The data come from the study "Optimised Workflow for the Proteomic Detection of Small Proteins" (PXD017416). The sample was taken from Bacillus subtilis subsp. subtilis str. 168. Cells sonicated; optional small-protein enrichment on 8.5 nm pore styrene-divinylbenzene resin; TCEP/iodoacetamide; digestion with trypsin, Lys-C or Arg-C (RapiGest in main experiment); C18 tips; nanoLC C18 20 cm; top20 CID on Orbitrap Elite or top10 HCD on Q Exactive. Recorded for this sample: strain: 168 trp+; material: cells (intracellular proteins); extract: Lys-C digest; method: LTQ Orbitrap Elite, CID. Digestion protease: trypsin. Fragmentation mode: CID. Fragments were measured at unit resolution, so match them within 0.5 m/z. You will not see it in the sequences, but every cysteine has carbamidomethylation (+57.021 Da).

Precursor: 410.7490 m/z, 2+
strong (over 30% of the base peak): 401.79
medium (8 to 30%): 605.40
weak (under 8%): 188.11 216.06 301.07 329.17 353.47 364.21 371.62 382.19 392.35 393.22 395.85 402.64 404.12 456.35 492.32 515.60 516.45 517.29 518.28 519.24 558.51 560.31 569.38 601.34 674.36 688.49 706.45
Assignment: NTLVFVK - 0.99
Modified residues: none | Calculated monoisotopic mass: 819.4854 Da | Precursor mass error: -2.4 ppm | Share of listed intensity explained: 80% | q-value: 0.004 | Protein: Cell shape-determining protein MreB (mreB, Q01465) | Protein positions: 17-23 | Peptide ends: one end was not made by the enzyme | Order not shown by the fragments: N1-T2, F5-K7
Assignments: 188.11 -> a2 | 216.06 -> b2 | 393.22 -> y3 | 401.79 -> precursor-H2O^2 | 492.32 -> y4 | 605.40 -> y5